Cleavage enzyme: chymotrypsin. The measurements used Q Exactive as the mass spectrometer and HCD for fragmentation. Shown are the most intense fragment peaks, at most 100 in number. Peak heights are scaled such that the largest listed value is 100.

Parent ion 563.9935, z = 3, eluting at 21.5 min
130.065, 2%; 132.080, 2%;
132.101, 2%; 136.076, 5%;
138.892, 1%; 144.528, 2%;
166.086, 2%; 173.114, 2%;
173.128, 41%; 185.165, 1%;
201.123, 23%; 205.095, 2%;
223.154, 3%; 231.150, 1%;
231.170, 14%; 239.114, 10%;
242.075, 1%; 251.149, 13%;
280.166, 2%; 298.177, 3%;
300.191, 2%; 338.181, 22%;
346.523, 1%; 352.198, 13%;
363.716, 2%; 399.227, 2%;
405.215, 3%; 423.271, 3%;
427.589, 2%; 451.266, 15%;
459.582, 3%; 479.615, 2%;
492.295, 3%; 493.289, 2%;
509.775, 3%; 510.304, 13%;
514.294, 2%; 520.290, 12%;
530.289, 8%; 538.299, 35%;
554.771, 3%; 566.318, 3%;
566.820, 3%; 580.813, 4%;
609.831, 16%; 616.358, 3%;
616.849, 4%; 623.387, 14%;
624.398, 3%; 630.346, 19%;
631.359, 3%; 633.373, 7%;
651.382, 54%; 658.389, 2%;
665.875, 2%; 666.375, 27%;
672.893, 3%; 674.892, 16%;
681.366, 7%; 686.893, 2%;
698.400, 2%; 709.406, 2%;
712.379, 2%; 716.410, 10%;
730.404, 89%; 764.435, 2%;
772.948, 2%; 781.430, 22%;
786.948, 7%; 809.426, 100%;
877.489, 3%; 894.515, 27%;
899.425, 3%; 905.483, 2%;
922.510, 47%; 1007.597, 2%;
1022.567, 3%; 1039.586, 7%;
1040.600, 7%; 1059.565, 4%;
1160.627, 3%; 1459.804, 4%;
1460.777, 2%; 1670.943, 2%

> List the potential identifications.
1. SLVTHIPAGARDIQIV | 0.99

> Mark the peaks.
- a2, 173.128
- b2, 201.123
- internal-HI-CO, 223.154
- y2, 231.170
- internal-TH, 239.114
- internal-HI, 251.149
- b3, 300.191
- internal-VTH, 338.181
- internal-THI, 352.198
- y7-NH3 2+, 399.227
- internal-LVTH, 451.266
- a5, 510.304
- b5, 538.299
- b12 2+, 609.831
- a6, 623.387
- b6-H2O, 633.373
- b6, 651.382
- b13 2+, 666.375
- y13-H2O 2+, 686.893
- b14 2+, 730.404
- b15 2+, 786.948
- y10-NH3, 1022.567
- y10, 1039.586
- b14, 1459.804

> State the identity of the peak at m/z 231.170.
Peak at m/z 231.170, assigned y2: the last 2 residues (IV), charge 1+.

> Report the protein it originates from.
ADAMTS-like protein 2 (Adamtsl2, Q7TSK7), residues 230 to 245.

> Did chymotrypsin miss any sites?
It contains 1, located after L2.

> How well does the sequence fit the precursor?
The error is +0.8 ppm, given a calculated m/z of 563.9931.